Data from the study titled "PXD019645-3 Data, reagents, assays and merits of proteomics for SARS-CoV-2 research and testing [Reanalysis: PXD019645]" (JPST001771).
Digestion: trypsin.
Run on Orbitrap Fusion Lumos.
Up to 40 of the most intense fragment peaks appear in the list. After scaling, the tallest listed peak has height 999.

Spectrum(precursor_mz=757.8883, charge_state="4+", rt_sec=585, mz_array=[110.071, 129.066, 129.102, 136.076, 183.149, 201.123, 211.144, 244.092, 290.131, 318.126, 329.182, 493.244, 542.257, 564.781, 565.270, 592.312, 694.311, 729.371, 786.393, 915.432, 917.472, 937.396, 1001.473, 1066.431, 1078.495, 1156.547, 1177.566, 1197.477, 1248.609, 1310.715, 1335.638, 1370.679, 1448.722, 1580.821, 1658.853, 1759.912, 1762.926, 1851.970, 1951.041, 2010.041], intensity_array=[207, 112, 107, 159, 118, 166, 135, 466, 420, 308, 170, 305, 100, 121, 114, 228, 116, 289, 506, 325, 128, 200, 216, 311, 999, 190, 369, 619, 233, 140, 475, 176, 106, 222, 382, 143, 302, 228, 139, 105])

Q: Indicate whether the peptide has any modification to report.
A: Yes, the peptide has carbamidomethylation on C26.

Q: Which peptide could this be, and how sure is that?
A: GADINAPDKHHITPLLSAVYEGHVSC[Carbamidomethyl]VK (very strong, 99%)

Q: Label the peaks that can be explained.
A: 493.244 = y4, 592.312 = y5, 729.371 = y6, 786.393 = y7, 915.432 = y8, 1078.495 = y9, 1177.566 = y10, 1248.609 = y11, 1335.638 = y12, 1448.722 = y13, 1658.853 = y15, 1759.912 = y16, 2010.041 = y18, 129.066 = b2, 244.092 = b3, 542.257 = b6, 1156.547 = b11, 1370.679 = b13, 1580.821 = b15, 1851.970 = b18, 1951.041 = b19, 129.102 = y1-H2O, 1001.473 = b10-H2O, 1762.926 = b17-H2O, 183.149 = internal PL-CO, 201.123 = internal LS, 211.144 = internal PL, 110.071 = immonium H, 136.076 = immonium Y